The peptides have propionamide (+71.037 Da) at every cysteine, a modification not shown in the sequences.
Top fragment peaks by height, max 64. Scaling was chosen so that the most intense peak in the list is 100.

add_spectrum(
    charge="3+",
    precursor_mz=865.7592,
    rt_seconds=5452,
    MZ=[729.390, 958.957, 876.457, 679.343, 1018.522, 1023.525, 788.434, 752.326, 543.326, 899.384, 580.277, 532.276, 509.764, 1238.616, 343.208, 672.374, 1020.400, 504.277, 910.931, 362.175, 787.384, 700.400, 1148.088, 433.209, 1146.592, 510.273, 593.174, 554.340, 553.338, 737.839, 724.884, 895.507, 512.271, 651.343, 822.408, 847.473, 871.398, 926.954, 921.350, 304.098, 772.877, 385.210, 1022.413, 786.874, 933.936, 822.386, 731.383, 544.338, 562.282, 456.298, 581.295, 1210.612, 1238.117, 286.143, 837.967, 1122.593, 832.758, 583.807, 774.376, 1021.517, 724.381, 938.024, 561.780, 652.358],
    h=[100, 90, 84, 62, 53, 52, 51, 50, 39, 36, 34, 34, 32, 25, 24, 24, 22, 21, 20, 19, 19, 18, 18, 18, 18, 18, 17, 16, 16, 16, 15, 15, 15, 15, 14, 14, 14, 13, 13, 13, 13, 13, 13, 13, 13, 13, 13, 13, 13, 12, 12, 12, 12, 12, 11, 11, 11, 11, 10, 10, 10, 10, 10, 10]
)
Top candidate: CEDCQSLVKPDIVFFGESLPAR (99%)
Theoretical neutral mass: 2594.2509 Da
Precursor mass error: +1.9 ppm
Share of listed intensity explained: 39%
Bond coverage: 14 of 21
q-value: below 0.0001
Species: Homo sapiens
Observed mass: 2594.256 Da
Order taken from the database: C1-E2, D3-C4, S6-L7, P10-I12, P20-R22
Peak identities: b2 304.098 | y3 343.208 | y4 456.298 | y9++ 512.271 | y5 543.326 | b4 593.174 | y6 672.374 | y13++ 724.381 | y13++ 13C 724.884 | y7 729.390 | b13++ 786.874 | y14++ 788.434 | y15++ 837.967 | y8 876.457 | b7 921.350 | b15++ 933.936 | y17++ 938.024 | b8 1020.400 | y9 1023.525 | y10 1122.593 | y20++ 1146.592

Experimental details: Species sampled: Homo sapiens. Conditions of this sample: material: cerebral cortex; clinical group: Alzheimer disease; extract: sarkosyl-insoluble fraction. The proteins were cleaved with trypsin. The data come from timsTOF Pro.